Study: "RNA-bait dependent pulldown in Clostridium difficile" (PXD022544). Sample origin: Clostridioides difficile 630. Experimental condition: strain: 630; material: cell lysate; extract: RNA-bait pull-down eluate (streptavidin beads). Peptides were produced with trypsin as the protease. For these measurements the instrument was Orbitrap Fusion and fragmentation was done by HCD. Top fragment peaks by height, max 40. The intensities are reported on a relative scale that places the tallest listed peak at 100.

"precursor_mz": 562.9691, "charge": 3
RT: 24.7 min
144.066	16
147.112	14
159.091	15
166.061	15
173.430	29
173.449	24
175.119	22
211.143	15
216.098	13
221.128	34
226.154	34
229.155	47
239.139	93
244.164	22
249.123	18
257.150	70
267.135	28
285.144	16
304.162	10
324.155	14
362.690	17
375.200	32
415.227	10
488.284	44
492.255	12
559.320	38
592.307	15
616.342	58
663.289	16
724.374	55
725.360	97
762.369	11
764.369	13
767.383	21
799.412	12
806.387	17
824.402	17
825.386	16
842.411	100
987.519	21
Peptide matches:
  GLPTSKLEVVGESQDK	90%
Chemical formula: C72H123N19O27
Calculated monoisotopic mass: 1685.8836 Da
Neutral mass: 1685.885 Da
Peak identities:
147.112	y1
616.342	y11^2+
663.289	y6
762.369	y7